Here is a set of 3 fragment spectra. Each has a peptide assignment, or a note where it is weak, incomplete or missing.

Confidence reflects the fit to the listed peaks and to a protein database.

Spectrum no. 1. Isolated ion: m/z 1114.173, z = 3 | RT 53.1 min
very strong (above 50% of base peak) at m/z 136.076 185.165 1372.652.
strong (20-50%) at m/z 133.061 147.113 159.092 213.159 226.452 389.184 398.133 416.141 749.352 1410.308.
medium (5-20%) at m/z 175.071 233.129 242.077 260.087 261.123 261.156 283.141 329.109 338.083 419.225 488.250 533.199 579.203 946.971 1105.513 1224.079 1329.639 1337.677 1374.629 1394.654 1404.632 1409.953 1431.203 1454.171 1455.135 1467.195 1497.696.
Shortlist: unassigned

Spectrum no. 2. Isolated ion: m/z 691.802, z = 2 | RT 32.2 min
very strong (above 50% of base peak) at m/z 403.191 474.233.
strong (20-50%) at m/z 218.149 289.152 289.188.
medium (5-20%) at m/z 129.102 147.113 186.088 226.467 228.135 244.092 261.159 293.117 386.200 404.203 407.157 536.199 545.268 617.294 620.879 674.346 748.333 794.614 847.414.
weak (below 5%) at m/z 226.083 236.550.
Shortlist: {"[Formyl]-SQYEVMAEQNR": "low, 40%"}
Annotation:
  226.08 b2-H2O
  244.09 b2
  407.16 b3
  536.20 b4
  617.29 y5
  748.33 y6
  847.41 y7

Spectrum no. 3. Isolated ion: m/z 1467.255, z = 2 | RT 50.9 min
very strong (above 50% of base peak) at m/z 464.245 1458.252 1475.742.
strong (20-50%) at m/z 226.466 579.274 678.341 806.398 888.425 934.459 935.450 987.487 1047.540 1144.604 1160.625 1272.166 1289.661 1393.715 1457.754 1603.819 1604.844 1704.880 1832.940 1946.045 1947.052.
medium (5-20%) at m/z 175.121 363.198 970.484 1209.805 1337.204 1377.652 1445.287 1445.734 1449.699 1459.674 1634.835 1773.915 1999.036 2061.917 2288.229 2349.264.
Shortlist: {"FLEQQNQVLQTKWELLQQVDTSTR with an M+1 precursor": "fairly high, 90%"}
From protein: Keratin, type II cytoskeletal 1 (KRT1, P04264)
Annotation:
  175.12 y1
  363.20 y3
  464.25 y4
  579.27 y5
  678.34 y6
  806.40 y7
  888.43 b7
  934.46 y8
  987.49 b8
  1047.54 y9
  1160.63 y10
  1272.17 y21++
  1289.66 y11
  1457.75 b12
  1458.25 p-NH3++
  1475.74 y12
  1603.82 y13
  1704.88 y14
  1832.94 y15
  1946.05 y16
  1947.05 y16 isotope
  1999.04 b16

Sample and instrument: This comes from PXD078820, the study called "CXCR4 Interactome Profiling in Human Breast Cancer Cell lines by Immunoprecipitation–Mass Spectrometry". Organism of origin: Homo sapiens. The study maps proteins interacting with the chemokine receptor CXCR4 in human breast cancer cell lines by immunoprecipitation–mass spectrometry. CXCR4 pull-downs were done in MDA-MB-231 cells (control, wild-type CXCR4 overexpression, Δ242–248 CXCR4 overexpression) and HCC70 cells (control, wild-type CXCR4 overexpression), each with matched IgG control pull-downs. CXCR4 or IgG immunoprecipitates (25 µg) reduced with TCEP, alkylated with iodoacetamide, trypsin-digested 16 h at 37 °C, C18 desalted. Conditions of this sample: material: breast cancer cells; treatment: IgG control immunoprecipitation. Digestion was done with trypsin. Spectra were acquired by HCD fragmentation; the instrument was Q Exactive HF.